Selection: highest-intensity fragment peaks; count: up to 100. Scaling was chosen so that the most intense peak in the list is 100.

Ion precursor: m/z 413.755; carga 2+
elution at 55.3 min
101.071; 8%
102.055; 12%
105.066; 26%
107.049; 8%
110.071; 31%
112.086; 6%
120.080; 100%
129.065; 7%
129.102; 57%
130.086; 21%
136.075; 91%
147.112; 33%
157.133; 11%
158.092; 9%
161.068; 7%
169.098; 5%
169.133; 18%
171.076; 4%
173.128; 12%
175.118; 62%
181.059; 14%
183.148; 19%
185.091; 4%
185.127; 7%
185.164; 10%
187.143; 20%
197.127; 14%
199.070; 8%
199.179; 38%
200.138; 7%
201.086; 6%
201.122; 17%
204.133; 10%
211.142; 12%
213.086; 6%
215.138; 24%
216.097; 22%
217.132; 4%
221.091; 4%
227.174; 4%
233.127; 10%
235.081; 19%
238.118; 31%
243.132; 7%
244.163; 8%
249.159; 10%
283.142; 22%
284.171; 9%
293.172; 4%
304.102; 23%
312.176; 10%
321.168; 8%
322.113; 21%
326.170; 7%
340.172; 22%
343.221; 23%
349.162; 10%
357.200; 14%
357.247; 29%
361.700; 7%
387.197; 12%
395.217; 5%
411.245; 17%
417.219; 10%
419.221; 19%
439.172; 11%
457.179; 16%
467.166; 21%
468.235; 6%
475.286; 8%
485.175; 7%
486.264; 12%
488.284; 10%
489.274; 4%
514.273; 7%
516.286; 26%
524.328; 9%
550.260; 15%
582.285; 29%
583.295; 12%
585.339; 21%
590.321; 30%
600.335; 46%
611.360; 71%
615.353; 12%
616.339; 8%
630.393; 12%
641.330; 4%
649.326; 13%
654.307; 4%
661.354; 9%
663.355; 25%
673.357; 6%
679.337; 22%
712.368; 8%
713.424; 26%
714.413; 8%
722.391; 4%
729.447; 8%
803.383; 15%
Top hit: IINEPIK - 0.70
Assigned peaks: 102.055 = imm. E | 129.102 = y1-18 | 130.086 = y1-17 | 147.112 = y1 | 199.179 = a2 | 227.174 = b2 | 357.247 = y3 | 600.335 = y5

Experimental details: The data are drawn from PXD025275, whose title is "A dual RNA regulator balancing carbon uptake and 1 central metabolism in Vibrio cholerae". Sample origin: Vibrio cholerae O1 biovar El Tor str. N16961. Anti-FLAG co-immunoprecipitation from mid-log LB cultures; SP3 cleanup, reduction, alkylation, trypsin digestion; nanoLC on Acclaim PepMap C18 (50 cm) coupled to Q Exactive Plus; Proteome Discoverer SequestHT search. Experimental condition: material: cell lysate immunoprecipitate; genotype: wild type with empty vector control; treatment: anti-FLAG pull-down; medium: LB; time: mid-log phase. Proteins were cut into peptides with trypsin. Mass spectrometer: Q Exactive Plus. Fragmentation method: HCD.